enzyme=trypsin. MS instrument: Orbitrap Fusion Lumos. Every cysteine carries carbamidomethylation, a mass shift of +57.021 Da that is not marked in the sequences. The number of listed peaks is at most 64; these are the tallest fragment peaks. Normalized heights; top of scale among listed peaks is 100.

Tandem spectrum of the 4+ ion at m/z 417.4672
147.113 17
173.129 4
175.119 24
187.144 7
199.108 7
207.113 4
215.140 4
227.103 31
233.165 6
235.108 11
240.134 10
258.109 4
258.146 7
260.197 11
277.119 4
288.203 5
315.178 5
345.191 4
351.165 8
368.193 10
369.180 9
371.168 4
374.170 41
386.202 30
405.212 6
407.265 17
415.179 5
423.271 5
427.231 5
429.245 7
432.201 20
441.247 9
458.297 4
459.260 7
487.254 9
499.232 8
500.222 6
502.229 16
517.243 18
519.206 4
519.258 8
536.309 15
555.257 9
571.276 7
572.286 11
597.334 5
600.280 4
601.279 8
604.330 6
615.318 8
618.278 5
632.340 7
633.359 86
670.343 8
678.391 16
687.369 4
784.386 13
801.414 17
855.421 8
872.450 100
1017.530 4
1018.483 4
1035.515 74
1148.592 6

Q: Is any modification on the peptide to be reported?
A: No, none.

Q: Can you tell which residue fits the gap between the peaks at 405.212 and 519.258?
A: The peaks are 114.046 apart, matching asparagine (N) with residue mass 114.043.

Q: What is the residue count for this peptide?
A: A total of 13 residues.

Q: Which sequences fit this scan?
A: KEFNLYANVRPCR 99%

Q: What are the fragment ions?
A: y1 175.119; y3 432.201; y5 687.369; y6 801.414; y7 872.450; y8 1035.515; y9 1148.592; b2 258.146; b3 405.212; b4 519.258; b5 632.340; y3-NH3 415.179; y4-NH3 571.276; y5-NH3 670.343; y6-NH3 784.386; y7-NH3 855.421; y8-NH3 1018.483; b2-H2O 240.134; b4-NH3 502.229; b5-NH3 615.318; internal YA-CO 207.113; internal YA 235.108; internal EF 277.119
Likely also present: KEQMTPEFLK, charge 3, m/z 417.55; its peaks: y1 147.113; y2 260.197; b3 386.202; y3 407.265; b4 517.243; y4 536.309; y5 633.359